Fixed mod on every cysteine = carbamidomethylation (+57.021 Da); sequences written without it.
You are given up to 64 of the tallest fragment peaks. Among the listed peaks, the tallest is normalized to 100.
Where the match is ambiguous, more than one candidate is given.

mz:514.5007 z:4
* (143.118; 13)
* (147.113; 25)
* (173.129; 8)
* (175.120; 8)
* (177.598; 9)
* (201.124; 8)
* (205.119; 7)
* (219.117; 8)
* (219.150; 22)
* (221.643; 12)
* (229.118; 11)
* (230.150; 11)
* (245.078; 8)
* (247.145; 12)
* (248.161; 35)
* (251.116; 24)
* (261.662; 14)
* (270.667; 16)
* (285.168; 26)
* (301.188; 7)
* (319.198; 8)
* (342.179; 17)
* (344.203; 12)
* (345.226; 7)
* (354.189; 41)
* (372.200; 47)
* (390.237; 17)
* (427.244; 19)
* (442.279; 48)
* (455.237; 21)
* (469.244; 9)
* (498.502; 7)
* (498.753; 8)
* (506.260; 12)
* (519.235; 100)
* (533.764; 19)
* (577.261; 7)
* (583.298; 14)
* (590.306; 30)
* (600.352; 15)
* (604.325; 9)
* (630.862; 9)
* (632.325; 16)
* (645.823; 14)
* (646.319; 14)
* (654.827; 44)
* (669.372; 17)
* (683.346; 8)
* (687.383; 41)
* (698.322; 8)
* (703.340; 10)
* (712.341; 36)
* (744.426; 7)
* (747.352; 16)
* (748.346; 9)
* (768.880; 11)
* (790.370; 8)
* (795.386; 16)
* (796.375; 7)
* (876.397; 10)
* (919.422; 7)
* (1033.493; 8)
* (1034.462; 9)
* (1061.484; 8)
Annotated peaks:
* 147.113 = y1
* 177.598 = b3-18^2+
* 201.124 = internal-LD-28
* 229.118 = internal-LD
* 230.150 = y2-18
* 245.078 = internal-DE
* 248.161 = y2
* 251.116 = b4-18^2+
* 285.168 = b2
* 301.188 = y3-18
* 319.198 = y3
* 344.203 = a3
* 354.189 = b3-18
* 372.200 = b3
* 390.237 = y4
* 455.237 = b4-64
* 469.244 = y8^2+
* 498.502 = prec-64^4+
* 498.753 = prec-64^4+ M+1
* 519.235 = b4
* 533.764 = y9^2+
* 590.306 = y10^2+
* 604.325 = a5
* 632.325 = b5
* 645.823 = y11-18^2+
* 646.319 = y11-17^2+
* 654.827 = y11^2+
* 683.346 = b6-64
* 703.340 = y12-18^2+
* 712.341 = y12^2+
* 747.352 = b6
* 768.880 = y13^2+
* 876.397 = b7
Call: RQSM[Oxidation]LDEIERDFEAATK
How sure: almost certain, 99%
Mods: oxidation on M4 | Calculated mass: 2053.9739 Da | Share of listed intensity explained: 62% | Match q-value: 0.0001 | Precursor neutral mass: 2053.974 Da
Apparently also in the isolation window: VFFDM[Oxidation]SLSGTPIGR/3 at m/z 514.93, with y1 175.120, b2 247.145, y3 345.226, y4 442.279, y6 600.352, y7 687.383

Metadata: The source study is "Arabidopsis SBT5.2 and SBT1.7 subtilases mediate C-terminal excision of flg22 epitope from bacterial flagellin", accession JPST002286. Sample details: organism: Arabidopsis thaliana; strain: Columbia; material: submerged culture medium; genotype: wild type; medium: B5 liquid medium with 1% sucrose; extract: Lys-C/trypsin digest. Digestion: trypsin. The mass spectrometer used was Q Exactive, with HCD as the fragmentation method.